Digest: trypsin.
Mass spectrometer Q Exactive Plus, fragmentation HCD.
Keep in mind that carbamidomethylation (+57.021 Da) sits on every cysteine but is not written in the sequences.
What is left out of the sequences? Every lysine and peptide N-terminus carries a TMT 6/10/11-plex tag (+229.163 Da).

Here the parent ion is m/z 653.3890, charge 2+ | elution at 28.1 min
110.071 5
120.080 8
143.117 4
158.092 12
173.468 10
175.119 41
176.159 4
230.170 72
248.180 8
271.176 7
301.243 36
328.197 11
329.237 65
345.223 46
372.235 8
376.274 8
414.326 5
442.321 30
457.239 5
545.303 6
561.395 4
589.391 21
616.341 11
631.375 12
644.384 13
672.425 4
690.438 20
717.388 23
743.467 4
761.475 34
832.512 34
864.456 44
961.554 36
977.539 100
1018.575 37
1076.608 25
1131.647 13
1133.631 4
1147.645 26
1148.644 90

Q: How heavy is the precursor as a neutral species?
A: From (m/z − 1.00728) × 2 we get 1304.763 Da.

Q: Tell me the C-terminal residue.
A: Arginine [R].

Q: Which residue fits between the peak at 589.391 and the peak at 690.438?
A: The spacing comes out at 101.047. That corresponds to threonine (T), residue mass 101.048.

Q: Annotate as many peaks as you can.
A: {"y1 +R": 175.119, "y3 +GL": 345.223, "y5 +AE": 545.303, "y6 +A": 616.341, "y7 +T": 717.388, "y8 +F": 864.456, "y9 +L": 977.539, "b1 +V": 329.237, "b2 +L": 442.321, "b3 +F": 589.391, "b4 +T": 690.438, "b5 +A": 761.475, "b6 +A": 832.512, "b7 +E": 961.554, "b8 +G": 1018.575, "y1-NH3": 158.092, "y2-NH3": 271.176, "y3-NH3": 328.197, "y4-NH3": 457.239, "b4-H2O": 672.425, "b5-H2O": 743.467, "a1": 301.243, "a2": 414.326, "a3": 561.395, "precursor-H2O++": 644.384, "F immonium": 120.080, "tag ion": 230.170}

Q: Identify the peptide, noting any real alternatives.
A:
1. VLFTAAEGLR (prob. 0.99)

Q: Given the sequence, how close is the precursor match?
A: -1.6 ppm, based on a calculated m/z of 653.3900.

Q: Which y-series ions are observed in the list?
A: y1, y3, y5, y6, y7, y8 and y9.

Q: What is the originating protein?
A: Probable methionine--tRNA ligase, mitochondrial (CTHT_0061510, G0SFC0, Chaetomium thermophilum), residues 459 to 468.

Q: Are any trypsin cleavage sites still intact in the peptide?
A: No missed cleavages.